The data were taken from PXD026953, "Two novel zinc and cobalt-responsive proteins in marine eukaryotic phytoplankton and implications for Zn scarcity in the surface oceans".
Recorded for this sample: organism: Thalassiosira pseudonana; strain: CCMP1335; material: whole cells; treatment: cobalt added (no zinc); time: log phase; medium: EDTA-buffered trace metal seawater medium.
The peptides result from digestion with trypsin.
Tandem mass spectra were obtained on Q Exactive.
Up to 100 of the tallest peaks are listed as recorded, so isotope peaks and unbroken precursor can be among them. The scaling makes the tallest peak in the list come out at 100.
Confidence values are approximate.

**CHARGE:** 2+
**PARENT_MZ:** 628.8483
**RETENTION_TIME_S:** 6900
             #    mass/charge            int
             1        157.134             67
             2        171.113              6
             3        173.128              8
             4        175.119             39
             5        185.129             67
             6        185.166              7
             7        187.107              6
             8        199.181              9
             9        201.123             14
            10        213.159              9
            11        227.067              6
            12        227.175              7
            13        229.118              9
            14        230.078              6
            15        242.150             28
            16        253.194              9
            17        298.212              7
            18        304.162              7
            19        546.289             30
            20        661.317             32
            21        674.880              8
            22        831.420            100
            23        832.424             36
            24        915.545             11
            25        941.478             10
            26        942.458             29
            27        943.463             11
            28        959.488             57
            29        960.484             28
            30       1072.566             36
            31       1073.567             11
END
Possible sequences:
1. ALLQGLDELER | 0.50
2. ALIQGLDELER | 0.50
Mass alone cannot separate the I and L versions.
Neutral mass: 1255.682 Da
Peak assignments under the best match:
* 157.13 = a2
* 171.11 = internal GL
* 175.12 = y1
* 185.13 = b2
* 199.18 = internal LL-CO
* 201.12 = internal LD-CO
* 227.18 = internal LL
* 229.12 = internal LD
* 242.15 = internal LQ
* 298.21 = b3
* 304.16 = y2
* 546.29 = y4
* 661.32 = y5
* 831.42 = y7
* 832.42 = y7 iso1
* 941.48 = y8-H2O
* 942.46 = y8-NH3
* 943.46 = y8-NH3 iso1
* 959.49 = y8
* 960.48 = y8 iso1
* 1072.57 = y9
* 1073.57 = y9 iso1